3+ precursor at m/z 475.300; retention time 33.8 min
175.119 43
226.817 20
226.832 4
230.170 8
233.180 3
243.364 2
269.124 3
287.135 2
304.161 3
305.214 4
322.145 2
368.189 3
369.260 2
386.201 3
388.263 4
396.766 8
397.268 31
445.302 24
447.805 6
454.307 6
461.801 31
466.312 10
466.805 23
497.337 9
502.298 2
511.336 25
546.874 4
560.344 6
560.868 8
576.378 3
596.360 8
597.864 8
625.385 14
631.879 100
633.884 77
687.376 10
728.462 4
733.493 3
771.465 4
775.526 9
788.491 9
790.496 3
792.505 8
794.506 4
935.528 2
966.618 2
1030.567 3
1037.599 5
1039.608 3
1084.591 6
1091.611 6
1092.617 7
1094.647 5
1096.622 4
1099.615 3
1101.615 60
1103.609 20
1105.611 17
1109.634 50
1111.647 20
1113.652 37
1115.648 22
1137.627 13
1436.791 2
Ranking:
1. [TMTpro]-K[TMTpro]GQVVER, 95%
Molecular formula: C50[13C]14H112N14[15N]4O17
Intensity explained: 17%
Backbone bonds with an ion: 5 of 6
Protein's organism: Bdellovibrio bacteriovorus
Precursor neutral mass: 1422.878 Da
Residues whose order the peaks leave open: G2-Q3
Peak assignments:
ion	m/z
y1	175.12
y2	304.16
y4	502.30
y6	687.38
b1^2	369.26
b3^2	461.80
b4^2	511.34
b5^2	560.87
b6^2	625.39
y2-NH3	287.14
y3-NH3	386.20
intact tag	305.21

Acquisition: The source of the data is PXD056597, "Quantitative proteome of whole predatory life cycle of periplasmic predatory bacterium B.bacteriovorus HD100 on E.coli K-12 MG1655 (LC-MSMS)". Organism of origin: Bdellovibrio bacteriovorus HD100. The sample: strain: HD100 and K-12 MG1655; material: cell pellet; genotype: wild type; medium: Ca/HEPES buffer. The peptides result from digestion with trypsin. Source instrument: Orbitrap Fusion Lumos.